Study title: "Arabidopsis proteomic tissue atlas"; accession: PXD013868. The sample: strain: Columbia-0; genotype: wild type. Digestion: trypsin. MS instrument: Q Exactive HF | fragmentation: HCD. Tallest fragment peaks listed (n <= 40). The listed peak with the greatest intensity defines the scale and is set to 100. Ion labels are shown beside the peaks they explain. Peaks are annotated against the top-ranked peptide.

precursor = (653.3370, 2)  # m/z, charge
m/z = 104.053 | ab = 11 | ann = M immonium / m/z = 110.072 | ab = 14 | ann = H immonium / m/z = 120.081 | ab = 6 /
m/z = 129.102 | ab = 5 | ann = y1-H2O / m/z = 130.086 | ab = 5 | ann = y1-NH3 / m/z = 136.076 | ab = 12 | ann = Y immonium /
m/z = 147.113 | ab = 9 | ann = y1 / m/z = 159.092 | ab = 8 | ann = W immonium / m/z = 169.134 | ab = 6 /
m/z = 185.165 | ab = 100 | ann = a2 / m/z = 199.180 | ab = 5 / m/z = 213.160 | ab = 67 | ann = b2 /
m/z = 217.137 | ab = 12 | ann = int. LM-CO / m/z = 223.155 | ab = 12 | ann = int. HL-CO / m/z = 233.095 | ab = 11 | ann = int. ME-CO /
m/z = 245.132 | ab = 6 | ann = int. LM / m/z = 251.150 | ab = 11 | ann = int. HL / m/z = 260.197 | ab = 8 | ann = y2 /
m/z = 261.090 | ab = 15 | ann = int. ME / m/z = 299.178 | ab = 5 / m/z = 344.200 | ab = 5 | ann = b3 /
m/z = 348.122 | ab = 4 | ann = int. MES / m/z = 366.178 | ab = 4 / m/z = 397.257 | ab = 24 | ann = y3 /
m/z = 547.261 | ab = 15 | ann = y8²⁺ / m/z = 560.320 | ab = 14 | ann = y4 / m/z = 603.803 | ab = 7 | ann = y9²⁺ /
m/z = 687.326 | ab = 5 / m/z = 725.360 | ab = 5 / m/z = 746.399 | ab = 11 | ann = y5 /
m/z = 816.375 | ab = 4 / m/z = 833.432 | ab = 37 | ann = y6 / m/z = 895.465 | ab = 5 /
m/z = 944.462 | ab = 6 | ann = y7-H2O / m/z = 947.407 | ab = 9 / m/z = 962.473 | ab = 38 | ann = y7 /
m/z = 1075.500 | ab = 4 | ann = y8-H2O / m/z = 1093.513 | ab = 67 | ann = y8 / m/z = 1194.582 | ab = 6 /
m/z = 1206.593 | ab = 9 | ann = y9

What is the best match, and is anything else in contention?
VLMESWYHLK - 99%

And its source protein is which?
Flavone 3'-O-methyltransferase 1 (OMT1, Q9FK25), residues 133 to 142 (shared; other genes: 1).

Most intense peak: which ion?
The identity of the m/z 185.165 peak is a2: the first 2 residues (VL), charge 1+, minus CO.

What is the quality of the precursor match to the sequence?
The m/z should be 653.3366 in theory, so the error is +0.5 ppm.